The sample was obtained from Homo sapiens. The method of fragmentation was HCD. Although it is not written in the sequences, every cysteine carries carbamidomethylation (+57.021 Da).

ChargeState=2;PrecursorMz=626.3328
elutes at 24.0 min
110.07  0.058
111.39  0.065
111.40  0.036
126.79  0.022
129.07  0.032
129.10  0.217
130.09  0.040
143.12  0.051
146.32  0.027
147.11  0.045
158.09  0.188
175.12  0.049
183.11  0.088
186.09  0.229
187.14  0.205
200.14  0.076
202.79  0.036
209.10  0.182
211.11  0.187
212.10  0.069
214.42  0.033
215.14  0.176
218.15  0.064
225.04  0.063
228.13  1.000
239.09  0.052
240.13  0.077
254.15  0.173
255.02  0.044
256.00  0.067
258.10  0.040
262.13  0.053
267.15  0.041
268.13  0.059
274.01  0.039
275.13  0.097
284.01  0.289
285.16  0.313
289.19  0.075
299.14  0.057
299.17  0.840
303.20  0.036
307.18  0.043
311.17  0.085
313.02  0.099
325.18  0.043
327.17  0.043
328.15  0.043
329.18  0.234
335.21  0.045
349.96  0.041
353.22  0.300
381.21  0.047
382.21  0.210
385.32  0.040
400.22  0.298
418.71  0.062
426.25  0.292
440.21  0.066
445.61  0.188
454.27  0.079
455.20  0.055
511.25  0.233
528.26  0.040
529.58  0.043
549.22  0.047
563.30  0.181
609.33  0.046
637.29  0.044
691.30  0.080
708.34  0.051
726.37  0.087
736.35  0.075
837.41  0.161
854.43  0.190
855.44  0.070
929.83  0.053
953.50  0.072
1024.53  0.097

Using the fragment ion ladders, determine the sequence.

Precursor record: m/z 626.3328 | charge 2+ | neutral mass 1250.651 Da.

In the y series, reading runs from the C-terminus and begins at water plus a proton (19.018):
y1 147.11: +128.09 = K
y2 218.15: +71.04 = A
y3 289.19: +71.04 = A
y4 426.25: +137.06 = H
y5 563.30: +137.05 = H
y6 726.37: +163.07 = Y
y7 854.43: +128.06 = Q
y8 953.50: +99.07 = V
y9 1024.53: +71.03 = A
From: last y ion; to: whole peptide (MH+); difference: 227.13 = a gap that may be A + R, or L/I + N, or Q + V (this step gives no order)

b series, read from the N-terminus, starting from a proton (1.007):
b2 228.13: +227.12 = a gap that may be A + R, or L/I + N, or Q + V (this step gives no order)
b3 299.17: +71.04 = A

From these steps alone: <gap 227.12>AVQYHHAAK.

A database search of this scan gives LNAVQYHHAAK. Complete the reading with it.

LN weighs 227.127, for the gap of 227.12.
The whole peptide comes to 1250.652 Da, against 1250.651 measured.

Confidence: 99%
Fragment ions: 147.11 y(1), 218.15 y(2), 289.19 y(3), 426.25 y(4), 563.30 y(5), 726.37 y(6), 854.43 y(7), 953.50 y(8), 1024.53 y(9), 228.13 b(2), 299.17 b(3), 129.10 y(1)-18, 130.09 y(1)-17, 211.11 b(2)-17, 381.21 b(4)-17, 200.14 a(2), 285.16 internal NAV, 110.07 Imm-H